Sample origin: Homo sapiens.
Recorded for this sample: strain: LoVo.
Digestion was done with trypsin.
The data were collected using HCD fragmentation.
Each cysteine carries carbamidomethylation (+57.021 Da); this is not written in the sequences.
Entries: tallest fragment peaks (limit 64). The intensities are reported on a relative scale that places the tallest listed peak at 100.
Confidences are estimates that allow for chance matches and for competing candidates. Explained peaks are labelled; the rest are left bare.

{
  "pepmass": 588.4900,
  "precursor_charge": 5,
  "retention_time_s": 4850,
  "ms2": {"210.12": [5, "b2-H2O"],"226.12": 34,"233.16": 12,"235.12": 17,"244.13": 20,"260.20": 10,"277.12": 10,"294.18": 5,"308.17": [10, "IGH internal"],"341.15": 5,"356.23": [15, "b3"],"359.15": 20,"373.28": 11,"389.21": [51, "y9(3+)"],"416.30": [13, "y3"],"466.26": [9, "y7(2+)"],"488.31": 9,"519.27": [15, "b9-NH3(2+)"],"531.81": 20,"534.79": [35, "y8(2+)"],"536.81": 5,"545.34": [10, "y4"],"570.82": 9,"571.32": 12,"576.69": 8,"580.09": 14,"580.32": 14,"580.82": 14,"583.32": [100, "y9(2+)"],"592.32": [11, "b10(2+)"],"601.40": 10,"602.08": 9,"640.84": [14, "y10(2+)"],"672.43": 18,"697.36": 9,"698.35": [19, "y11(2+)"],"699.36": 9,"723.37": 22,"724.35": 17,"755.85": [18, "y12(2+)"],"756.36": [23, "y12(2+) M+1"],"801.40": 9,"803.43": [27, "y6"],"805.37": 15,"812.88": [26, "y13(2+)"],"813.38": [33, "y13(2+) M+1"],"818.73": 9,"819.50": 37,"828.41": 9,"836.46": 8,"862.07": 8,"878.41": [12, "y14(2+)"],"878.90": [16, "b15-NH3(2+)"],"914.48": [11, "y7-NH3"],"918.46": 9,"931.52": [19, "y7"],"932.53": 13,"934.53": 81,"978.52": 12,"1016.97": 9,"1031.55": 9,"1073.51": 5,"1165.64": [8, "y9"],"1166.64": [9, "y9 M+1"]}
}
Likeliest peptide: [+43.0058]-LAKMIGHIFEMNDDDPHKEEEIRK
Match confidence: very high
Theoretical neutral mass: 2937.4113 Da; Intensity explained: 47%; Backbone bonds with an ion: 12 of 23; Organism: Homo sapiens; Precursor neutral mass: 2937.414 Da; Order not shown by the fragments: L1-K3, M4-E10, I22-K24
Likely interfering peptide: DKDFAIDIIK (2+, m/z 589.33): 244.13 b2; 260.20 y2; 359.15 b3; 373.28 y3; 488.31 y4; 601.40 y5; 672.43 y6; 805.37 b7; 819.50 y7; 934.53 y8